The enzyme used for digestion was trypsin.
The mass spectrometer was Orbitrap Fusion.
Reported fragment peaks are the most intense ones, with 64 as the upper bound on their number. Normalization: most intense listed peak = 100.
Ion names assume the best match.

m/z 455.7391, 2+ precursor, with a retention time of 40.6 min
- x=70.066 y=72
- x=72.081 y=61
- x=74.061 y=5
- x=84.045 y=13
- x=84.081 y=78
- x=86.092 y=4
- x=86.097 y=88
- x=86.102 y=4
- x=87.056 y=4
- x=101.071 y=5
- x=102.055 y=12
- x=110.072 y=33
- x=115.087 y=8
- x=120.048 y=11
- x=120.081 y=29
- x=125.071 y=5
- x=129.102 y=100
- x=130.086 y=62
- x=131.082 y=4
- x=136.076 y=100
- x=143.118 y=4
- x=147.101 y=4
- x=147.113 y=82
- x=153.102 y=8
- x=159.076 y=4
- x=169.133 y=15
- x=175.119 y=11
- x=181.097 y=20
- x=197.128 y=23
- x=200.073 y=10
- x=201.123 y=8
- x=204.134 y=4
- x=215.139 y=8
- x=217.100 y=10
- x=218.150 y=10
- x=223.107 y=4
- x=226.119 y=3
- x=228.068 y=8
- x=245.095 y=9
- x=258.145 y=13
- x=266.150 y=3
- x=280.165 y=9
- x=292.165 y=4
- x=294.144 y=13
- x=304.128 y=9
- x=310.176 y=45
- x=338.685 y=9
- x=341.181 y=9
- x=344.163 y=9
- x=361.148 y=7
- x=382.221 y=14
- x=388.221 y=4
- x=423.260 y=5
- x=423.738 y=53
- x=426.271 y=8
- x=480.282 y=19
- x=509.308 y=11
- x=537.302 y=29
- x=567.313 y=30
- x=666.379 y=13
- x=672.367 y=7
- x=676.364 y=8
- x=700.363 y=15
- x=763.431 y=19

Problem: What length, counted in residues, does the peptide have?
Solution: Number of residues: 8.

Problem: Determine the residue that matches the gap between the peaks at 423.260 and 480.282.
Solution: The gap amounts to 57.022; the matching residue is glycine (G) at residue mass 57.021.

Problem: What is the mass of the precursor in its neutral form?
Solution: 909.464 Da, calculated as (m/z − 1.00728) × 2.

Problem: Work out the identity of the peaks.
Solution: y1+ +K (147.113), y2+ +Y (310.176), y3+ +I (423.260), y4+ +G (480.282), y5+ +S (567.313), y6+ +V (666.379), y7+ +P (763.431), y7++ (382.221), b2+ +M[Oxidation]P (245.095), b3+ +V (344.163), y1-H2O+ (129.102), y1-NH3+ (130.086), y2-H2O+ (292.165), b2-CH4SO+ (181.097), b3-CH4SO+ (280.165), b6-CH4SO+ (537.302), b7-CH4SO+ (700.363), a1+ (120.048), a2+ (217.100), precursor-CH4SO++ (423.738), int. PV-CO (169.133), int. PV (197.128), int. SGI (258.145), int. PVSG (341.181), Imm-P (70.066), Imm-V (72.081), Imm-K-NH3 (84.081), Imm-L/I (86.097), Imm-Y (136.076)

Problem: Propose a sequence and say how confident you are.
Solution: M[Oxidation]PVSGIYK
Conf.: secure, 99%